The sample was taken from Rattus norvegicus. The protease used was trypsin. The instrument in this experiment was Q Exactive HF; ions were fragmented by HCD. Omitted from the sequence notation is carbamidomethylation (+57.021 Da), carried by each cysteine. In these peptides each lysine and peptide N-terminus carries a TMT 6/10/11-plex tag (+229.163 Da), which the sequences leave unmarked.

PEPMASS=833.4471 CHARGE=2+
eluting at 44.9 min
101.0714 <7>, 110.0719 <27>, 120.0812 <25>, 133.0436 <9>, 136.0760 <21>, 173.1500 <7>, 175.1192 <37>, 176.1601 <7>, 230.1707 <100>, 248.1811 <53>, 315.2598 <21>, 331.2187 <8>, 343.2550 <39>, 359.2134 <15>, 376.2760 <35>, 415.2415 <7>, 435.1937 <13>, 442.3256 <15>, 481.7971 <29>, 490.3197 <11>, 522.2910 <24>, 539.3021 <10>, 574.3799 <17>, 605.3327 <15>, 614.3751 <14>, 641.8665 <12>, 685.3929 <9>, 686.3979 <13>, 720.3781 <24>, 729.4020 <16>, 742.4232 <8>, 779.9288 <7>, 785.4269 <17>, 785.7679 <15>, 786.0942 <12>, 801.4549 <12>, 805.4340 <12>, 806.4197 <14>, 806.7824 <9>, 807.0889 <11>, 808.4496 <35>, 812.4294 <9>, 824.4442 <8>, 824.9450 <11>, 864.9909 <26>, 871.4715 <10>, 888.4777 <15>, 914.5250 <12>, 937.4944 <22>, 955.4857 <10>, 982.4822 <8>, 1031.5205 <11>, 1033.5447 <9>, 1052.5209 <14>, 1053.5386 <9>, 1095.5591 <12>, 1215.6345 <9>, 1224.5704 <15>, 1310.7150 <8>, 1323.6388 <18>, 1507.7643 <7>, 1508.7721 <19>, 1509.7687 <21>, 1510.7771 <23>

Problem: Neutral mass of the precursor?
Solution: 1664.880 Da, calculated as (m/z − 1.00728) × 2.

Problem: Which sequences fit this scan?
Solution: LVGDDAACIAYIR [near certain, 99%]

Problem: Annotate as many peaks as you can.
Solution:
230.1707,intact tag
343.2550,b1
175.1192,y1
937.4944,y8
136.0760,imm Y
315.2598,a1
1323.6388,y12
729.4020,b5
1224.5704,y11
442.3256,b2
614.3751,b4
1052.5209,y9
824.9450,p-H2O²⁺ iso1
871.4715,b7
1215.6345,b10
133.0436,imm C(cam)
824.4442,p-H2O²⁺